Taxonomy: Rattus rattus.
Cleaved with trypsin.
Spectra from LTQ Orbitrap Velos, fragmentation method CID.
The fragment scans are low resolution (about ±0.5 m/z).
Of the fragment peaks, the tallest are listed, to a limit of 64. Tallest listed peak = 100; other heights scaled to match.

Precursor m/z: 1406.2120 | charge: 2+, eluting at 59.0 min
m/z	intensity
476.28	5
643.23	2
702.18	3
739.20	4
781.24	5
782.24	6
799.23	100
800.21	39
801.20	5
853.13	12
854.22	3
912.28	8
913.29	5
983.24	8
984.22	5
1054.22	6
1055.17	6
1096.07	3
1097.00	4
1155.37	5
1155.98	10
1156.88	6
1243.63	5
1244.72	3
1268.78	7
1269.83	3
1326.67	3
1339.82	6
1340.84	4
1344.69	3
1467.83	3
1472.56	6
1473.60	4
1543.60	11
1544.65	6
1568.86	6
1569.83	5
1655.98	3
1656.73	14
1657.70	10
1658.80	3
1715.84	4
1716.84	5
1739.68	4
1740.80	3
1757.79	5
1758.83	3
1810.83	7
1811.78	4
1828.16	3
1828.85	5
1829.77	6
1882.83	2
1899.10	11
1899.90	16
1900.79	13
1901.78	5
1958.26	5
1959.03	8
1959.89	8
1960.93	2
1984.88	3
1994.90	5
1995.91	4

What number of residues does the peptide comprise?
A total of 23 residues.

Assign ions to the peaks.
  476.28 y4
  702.18 y6
  799.23 y7
  912.28 y8
  983.24 y9
  1268.78 y12
  1339.82 y13
  1467.83 y14
  1568.86 y15
  1715.84 y16
  1959.03 y18
  853.13 b5
  1243.63 b8
  1344.69 b9
  1472.56 b10
  1543.60 b11
  1656.73 b12
  1757.79 b13
  1828.85 b14
  1899.90 b15
  782.24 y7-NH3
  1326.67 b9-H2O
  1739.68 b13-H2O
  1810.83 b14-H2O
  1882.83 b15-NH3
  1994.90 b16-H2O
  1984.88 a16
  800.21 y7 M+1
  854.22 b5 M+1
  913.29 y8 M+1
  984.22 y9 M+1
  1244.72 b8 M+1
  1269.83 y12 M+1
  1340.84 y13 M+1
  1473.60 b10 M+1
  1544.65 b11 M+1
  1569.83 y15 M+1
  1657.70 b12 M+1
  1716.84 y16 M+1
  1758.83 b13 M+1
  1829.77 b14 M+1
  1900.79 b15 M+1
  1959.89 y18 M+1

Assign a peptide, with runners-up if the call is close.
[iTRAQ8plex]-VSC[Carbamidomethyl]SDNEFTQALTAAIPPESLTR - high

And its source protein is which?
MICOS complex subunit Mic60 (Immt, Q3KR86, Rattus norvegicus), residues 553 to 575.

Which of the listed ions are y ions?
y4, y6, y7, y8, y9, y12, y13, y14, y15, y16 and y18.

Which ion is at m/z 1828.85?
The ion b14 gives the peak at m/z 1828.85; it corresponds to the first 14 residues (VSCSDNEFTQALTA), charge 1+.

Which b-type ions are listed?
b5, b8, b9, b10, b11, b12, b13, b14 and b15.